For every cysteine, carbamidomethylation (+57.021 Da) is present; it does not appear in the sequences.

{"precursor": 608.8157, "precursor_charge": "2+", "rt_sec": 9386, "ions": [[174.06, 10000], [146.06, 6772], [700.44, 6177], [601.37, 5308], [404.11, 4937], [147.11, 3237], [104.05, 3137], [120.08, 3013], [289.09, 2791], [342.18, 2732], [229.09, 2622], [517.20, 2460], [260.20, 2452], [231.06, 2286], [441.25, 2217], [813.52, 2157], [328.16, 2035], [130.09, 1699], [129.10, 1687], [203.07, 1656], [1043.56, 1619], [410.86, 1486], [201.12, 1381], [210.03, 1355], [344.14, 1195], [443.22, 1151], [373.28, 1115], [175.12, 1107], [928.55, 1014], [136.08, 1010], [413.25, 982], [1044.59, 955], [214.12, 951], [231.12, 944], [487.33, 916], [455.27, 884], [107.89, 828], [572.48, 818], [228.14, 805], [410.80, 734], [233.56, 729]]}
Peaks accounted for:
  104.05 imm. M
  129.10 y1-H2O
  130.09 y1-NH3
  146.06 a1
  147.11 y1
  174.06 b1
  203.07 internal DD-CO
  214.12 internal VN
  228.14 internal NI
  229.09 internal NN
  231.06 internal DD
  260.20 y2
  289.09 b2
  328.16 internal VNN
  342.18 internal NNI
  344.14 internal DDL
  373.28 y3
  404.11 b3
  441.25 internal LVNN
  443.22 internal DDLV
  487.33 y4
  517.20 b4
  601.37 y5
  700.44 y6
  813.52 y7
  928.55 y8
Potential peptides:
#1 (ac)-MDDLVNNIIK, probability 0.99
Elemental formula: C52H89N13O18S; Theoretical neutral mass: 1215.6169 Da; Cleavages seen: 9 of 9; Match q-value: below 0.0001; Observed mass: 1215.617 Da

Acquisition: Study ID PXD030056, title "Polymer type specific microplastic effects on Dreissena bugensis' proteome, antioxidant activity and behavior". Sampled organism(s): Dreissena rostriformis bugensis. The sample: material: digestive gland. The proteins were cleaved with trypsin. Analysis was carried out on Q Exactive HF-X.